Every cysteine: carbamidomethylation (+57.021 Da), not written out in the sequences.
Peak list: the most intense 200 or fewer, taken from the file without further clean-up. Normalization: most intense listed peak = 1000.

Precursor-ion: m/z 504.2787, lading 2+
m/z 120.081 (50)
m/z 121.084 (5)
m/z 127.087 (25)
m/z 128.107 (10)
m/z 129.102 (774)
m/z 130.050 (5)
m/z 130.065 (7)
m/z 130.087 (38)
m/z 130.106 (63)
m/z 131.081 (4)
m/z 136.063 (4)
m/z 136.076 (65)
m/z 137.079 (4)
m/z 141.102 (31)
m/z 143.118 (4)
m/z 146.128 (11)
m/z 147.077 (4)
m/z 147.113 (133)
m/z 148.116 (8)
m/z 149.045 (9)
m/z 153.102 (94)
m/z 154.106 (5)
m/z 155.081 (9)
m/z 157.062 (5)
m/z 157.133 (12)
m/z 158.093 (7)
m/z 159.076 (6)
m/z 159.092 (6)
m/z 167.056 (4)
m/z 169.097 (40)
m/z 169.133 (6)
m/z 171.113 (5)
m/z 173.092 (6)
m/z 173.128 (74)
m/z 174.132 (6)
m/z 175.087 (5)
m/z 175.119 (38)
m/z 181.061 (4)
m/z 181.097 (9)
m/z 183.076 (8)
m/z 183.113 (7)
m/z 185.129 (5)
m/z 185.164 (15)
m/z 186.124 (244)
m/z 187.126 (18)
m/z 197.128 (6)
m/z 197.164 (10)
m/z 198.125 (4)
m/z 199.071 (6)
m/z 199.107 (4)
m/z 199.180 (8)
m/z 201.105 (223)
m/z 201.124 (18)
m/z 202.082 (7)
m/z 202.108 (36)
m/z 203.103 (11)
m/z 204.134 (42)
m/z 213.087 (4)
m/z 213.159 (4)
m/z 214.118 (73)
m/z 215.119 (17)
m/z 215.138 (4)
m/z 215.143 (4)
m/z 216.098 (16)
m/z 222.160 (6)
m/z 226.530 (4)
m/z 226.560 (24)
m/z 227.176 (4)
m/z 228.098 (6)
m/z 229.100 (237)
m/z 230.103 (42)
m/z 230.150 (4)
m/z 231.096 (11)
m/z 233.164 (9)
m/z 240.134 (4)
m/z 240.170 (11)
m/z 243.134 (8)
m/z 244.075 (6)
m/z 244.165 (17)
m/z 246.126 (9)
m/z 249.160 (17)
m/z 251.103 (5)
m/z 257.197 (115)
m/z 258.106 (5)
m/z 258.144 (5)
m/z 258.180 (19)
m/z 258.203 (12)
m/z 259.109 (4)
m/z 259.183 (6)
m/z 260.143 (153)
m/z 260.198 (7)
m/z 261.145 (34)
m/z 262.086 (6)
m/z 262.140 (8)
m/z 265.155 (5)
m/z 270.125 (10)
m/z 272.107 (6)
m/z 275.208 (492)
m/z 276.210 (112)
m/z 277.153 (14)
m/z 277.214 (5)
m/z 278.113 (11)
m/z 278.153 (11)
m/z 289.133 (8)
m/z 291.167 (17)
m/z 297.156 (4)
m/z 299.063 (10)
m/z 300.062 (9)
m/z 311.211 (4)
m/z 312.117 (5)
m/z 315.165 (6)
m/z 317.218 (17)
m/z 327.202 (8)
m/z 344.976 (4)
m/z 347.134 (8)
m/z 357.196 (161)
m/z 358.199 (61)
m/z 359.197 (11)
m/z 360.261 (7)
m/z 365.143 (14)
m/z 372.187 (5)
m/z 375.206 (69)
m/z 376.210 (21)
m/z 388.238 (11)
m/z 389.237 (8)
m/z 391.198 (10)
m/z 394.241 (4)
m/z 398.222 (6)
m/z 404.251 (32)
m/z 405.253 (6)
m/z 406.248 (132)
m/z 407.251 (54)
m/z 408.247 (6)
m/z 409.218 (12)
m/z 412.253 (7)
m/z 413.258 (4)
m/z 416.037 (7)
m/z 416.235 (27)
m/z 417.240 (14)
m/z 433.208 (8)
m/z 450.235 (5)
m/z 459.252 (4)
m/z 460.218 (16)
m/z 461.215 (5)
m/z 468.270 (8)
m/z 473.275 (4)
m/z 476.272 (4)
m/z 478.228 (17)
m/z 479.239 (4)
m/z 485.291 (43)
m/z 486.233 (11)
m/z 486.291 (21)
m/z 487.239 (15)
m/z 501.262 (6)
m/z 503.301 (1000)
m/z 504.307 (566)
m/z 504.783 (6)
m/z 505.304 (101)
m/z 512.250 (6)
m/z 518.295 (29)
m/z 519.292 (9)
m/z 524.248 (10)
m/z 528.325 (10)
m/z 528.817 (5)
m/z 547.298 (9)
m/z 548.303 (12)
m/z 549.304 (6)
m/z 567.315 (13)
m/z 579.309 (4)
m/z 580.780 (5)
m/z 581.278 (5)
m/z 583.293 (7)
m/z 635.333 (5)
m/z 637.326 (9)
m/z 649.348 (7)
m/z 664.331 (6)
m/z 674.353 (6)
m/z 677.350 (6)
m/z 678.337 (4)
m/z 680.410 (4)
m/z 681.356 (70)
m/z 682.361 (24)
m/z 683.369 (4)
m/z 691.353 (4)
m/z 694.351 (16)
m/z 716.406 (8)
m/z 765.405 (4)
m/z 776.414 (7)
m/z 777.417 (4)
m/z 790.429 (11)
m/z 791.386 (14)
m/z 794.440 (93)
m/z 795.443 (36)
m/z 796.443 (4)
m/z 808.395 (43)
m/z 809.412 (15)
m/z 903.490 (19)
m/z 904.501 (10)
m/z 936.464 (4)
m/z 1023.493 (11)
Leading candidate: NVIYNSLGK 0.99
Molecular formula: C45H74N12O14; Monoisotopic mass: 1006.5447 Da; Error: -1.9 ppm; Matched intensity: 25%; Bond coverage: 7 of 8; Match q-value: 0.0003; Organism: Fervidobacterium pennivorans; Residues the ladder does not order: N1-V2
Explained peaks: y1 +K (147.113) | y2 +G (204.134) | y3 +L (317.218) | y4 +S (404.251) | y5 +N (518.295) | y6 +Y (681.356) | y7 +I (794.440) | b2 +NV (214.118) | b3 +I (327.202) | y1-18 (129.102) | y1-17 (130.087) | y5-17 (501.262) | y6-17 (664.331) | a2 (186.124) | Imm-Y (136.076) | Imm-Y 13C (137.079) | y1 13C (148.116) | a2 13C (187.126) | b2 13C (215.119) | y4 13C (405.253) | y6 13C (682.361) | y6 13C2 (683.369) | y7 13C (795.443) | y7 13C2 (796.443)

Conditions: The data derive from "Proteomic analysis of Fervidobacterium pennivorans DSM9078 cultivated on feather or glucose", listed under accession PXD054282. Source species: Fervidobacterium pennivorans DSM 9078. The sample: strain: DSM 9078; genome: CP003260. Digestion: trypsin. Run on Orbitrap Exploris 480.